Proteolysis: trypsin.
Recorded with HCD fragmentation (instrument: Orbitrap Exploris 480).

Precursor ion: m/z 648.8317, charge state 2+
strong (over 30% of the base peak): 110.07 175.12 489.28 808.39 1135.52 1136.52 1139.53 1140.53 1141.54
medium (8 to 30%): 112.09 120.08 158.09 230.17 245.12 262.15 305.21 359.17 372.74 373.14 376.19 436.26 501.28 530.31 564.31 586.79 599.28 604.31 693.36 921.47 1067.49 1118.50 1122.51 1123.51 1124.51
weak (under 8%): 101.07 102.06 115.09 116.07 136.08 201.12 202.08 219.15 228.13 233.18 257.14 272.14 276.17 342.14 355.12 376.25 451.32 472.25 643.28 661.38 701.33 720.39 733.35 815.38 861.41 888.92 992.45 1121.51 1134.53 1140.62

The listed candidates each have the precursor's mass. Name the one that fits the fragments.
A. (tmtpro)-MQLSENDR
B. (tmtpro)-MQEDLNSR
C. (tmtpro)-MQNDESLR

B - (tmtpro)-MQEDLNSR. How many b and y ions does each candidate match? 5 for A, 12 for B and 5 for C.

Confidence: very strong, 99%
Identified fragments: y1 175.12; y2 262.15; y3 376.19; y4 489.28; y5 604.31; y6 733.35; y7 861.41; b1 436.26; b2 564.31; b3 693.36; b4 808.39; b5 921.47; y1-NH3 158.09; y2-NH3 245.12; y3-NH3 359.17; y4-NH3 472.25; int QED-H2O 355.12; int QED 373.14; immonium Q 101.07; immonium E 102.06; immonium R-NH3 112.09; cleaved tag 305.21